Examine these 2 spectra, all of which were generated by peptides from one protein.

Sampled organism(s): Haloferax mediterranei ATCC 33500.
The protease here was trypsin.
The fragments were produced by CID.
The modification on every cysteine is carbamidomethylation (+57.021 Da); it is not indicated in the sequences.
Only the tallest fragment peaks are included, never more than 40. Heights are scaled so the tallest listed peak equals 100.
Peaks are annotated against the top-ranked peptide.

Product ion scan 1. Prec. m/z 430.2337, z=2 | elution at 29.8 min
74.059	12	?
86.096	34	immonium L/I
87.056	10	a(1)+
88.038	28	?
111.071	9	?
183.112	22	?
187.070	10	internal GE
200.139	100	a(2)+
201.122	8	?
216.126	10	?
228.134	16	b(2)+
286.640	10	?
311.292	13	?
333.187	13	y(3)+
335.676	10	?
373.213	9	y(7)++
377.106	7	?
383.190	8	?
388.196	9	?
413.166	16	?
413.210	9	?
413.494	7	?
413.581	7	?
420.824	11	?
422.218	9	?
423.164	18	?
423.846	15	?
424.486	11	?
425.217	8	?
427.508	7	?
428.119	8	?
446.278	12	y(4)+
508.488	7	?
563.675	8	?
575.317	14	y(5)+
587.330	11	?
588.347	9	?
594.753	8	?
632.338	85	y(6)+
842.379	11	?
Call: NLGELASR (0.99)

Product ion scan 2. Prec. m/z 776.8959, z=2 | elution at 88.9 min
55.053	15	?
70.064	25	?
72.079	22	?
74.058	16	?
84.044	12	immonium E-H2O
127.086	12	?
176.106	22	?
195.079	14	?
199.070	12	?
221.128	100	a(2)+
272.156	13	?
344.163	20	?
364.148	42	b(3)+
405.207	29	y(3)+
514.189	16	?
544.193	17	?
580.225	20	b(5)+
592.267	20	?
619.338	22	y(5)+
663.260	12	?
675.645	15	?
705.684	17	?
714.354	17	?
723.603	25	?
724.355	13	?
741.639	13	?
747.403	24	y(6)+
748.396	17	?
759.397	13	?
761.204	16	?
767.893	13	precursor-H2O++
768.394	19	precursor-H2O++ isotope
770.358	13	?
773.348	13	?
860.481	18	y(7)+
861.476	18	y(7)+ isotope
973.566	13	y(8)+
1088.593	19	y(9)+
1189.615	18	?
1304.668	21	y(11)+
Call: TFN(+0.98)TDLLQTLETR (0.99)

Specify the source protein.
succinate dehydrogenase (sdhA, I3R8D5).

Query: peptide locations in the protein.
NLGELASR (274-281), TFNTDLLQTLETR (531-543).

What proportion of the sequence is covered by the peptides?
They cover 3% of the protein, 21 of its 615 residues.